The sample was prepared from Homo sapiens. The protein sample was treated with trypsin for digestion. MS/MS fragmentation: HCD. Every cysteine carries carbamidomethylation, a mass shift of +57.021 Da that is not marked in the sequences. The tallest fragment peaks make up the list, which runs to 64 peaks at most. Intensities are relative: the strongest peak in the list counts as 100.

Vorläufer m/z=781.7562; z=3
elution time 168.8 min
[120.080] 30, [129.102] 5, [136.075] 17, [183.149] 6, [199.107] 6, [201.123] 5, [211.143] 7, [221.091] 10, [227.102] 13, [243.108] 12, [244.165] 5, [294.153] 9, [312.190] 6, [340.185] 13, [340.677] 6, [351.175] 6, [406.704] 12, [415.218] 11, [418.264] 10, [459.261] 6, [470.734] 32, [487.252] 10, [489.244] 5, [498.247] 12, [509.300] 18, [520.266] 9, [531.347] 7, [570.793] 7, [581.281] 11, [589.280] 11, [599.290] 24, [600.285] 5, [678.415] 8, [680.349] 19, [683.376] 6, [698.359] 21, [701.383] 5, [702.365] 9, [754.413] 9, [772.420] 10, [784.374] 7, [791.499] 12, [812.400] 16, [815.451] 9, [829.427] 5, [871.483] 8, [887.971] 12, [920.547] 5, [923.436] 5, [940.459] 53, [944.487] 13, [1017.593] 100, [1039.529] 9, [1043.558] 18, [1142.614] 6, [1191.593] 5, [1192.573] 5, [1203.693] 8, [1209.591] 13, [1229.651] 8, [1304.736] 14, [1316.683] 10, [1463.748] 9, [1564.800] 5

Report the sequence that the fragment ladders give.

Precursor m/z 781.7562 at 3+ works out to 2342.247 Da neutral mass.

y ladder as read from the C-terminus, with water plus a proton (19.018) as the base:
y? 418.264: +399.246 = a gap that this step does not resolve
y? 531.347: +113.083 = L/I
y? 678.415: +147.068 = F
y? 791.499: +113.084 = L/I
y? 920.547: +129.048 = E
y? 1017.593: +97.046 = P
y? 1203.693: +186.100 = a gap that may be S + V (this step gives no order)
y? 1304.736: +101.043 = T
MH+ minus the last y ion: 1038.52 = a gap that this step does not resolve

b ladder as read from the N-terminus, with a proton (1.007) as the base:
b2 294.153: +293.146 = a gap that may be H + R (this step gives no order)
b3 351.175: +57.022 = G
b4 498.247: +147.072 = F
b5 599.290: +101.043 = T
b6 698.359: +99.069 = V
b7 812.400: +114.041 = N
b8 940.459: +128.059 = Q
b9 1039.529: +99.070 = V

From these steps alone: (293.146 Da)GFTVNQVT(186.100 Da)PELFL(399.246 Da). L is written for L/I.

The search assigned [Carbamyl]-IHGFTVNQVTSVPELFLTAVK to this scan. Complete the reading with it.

The gap of 293.146 is [Carbamyl]-IH, calculated 293.149.
The gap of 186.100 is SV, calculated 186.100.
The gap of 399.246 is TAVK, calculated 399.248.
Peptide mass: 2342.263 Da (calculated).

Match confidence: firm
Ion assignments: {"1017.59": "y9", "940.46": "b8", "470.73": "b8++", "120.08": "Imm-F", "599.29": "b5", "698.36": "b6", "680.35": "b6-H2O", "509.30": "y9++", "812.40": "b7", "1304.74": "y12", "227.10": "internal-PE", "340.19": "internal-PEL", "1209.59": "b11-H2O", "498.25": "b4", "406.70": "b7++", "791.50": "y7", "243.11": "internal-NQ", "581.28": "b5-H2O", "487.25": "internal-PELF", "418.26": "y4", "1039.53": "b9", "520.27": "b9++", "294.15": "b2", "678.42": "y6", "1203.69": "y11", "531.35": "y5", "570.79": "b10++", "199.11": "internal-PE-CO", "351.18": "b3", "340.68": "b6-H2O++", "201.12": "y4-NH3++", "129.10": "a1", "920.55": "y8", "923.44": "b8-NH3", "701.38": "internal-PELFLT"}